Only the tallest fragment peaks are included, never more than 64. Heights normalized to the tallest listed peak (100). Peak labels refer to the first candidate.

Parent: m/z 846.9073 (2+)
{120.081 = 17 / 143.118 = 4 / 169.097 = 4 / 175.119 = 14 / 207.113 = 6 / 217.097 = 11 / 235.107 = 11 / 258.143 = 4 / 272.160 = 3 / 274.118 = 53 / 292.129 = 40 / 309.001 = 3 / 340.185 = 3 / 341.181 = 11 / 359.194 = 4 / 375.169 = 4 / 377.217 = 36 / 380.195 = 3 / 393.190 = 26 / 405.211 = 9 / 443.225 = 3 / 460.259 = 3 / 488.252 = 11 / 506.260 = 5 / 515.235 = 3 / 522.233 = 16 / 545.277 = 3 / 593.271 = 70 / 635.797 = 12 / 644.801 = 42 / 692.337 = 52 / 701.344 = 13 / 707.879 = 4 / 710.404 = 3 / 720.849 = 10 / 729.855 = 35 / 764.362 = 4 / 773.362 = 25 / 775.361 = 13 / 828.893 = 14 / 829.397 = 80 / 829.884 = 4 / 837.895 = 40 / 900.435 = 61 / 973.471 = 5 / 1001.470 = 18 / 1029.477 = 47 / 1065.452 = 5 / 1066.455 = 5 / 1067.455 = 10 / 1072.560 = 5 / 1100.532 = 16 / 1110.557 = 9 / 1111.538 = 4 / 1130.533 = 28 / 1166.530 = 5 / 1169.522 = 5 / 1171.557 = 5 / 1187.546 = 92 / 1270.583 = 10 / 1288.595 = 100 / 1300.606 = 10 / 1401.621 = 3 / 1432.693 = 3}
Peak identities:
* 175.119 = y1
* 393.190 = y3
* 522.233 = y4
* 593.271 = y5
* 692.337 = y6
* 829.397 = y7
* 900.435 = y8
* 1029.477 = y9
* 1130.533 = y10
* 1187.546 = y11
* 1288.595 = y12
* 644.801 = y12++
* 701.344 = y13++
* 729.855 = y14++
* 773.362 = y15++
* 235.107 = b2
* 292.129 = b3
* 405.211 = b4
* 506.260 = b5
* 1001.470 = b10
* 1100.532 = b11
* 1300.606 = b13
* 1270.583 = y12-H2O
* 635.797 = y12-H2O++
* 720.849 = y14-H2O++
* 764.362 = y15-H2O++
* 217.097 = b2-H2O
* 274.118 = b3-H2O
* 488.252 = b5-H2O
* 545.277 = b6-H2O
* 775.361 = b8-H2O
* 207.113 = a2
* 377.217 = a4
* 973.471 = a10
* 837.895 = parent-H2O++
* 258.143 = int SGL
* 272.160 = int GLT
* 359.194 = int SGLT
* 120.081 = imm(F)
Peptide candidates:
1. FSGLTGTEAHVAESMR (prob. 99%)
Mods: none
Molecular formula: C71H113N21O25S
Calculated monoisotopic mass: 1691.7937 Da
Mass error: +3.7 ppm
Protein match: Suppressor of cytokine signaling 6 (SOCS6, O14544)
Protein's organism: Homo sapiens

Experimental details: Biological source: Homo sapiens. Tandem mass spectra were obtained by HCD.